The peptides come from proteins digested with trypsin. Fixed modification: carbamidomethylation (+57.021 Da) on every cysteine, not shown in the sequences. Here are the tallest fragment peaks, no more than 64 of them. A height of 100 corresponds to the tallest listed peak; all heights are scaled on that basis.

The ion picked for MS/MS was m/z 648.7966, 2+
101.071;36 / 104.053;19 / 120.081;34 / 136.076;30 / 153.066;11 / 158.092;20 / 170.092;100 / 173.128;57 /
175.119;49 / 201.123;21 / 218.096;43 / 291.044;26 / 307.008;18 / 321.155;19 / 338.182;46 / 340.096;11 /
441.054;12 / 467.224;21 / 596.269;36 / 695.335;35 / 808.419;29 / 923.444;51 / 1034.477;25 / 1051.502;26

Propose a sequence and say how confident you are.
1. NMQDLVEEYR (99%)

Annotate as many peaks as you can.
immonium Q = 101.071, immonium M = 104.053, immonium Y = 136.076, y1-NH3 = 158.092, y1 = 175.119, a2 = 218.096, y2-NH3 = 321.155, y2 = 338.182, y3 = 467.224, y4 = 596.269, y5 = 695.335, y6 = 808.419, y7 = 923.444, y8-NH3 = 1034.477, y8 = 1051.502

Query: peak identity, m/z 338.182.
The peak at m/z 338.182 is assigned to y2, which represents the last 2 residues (YR), charge 1+.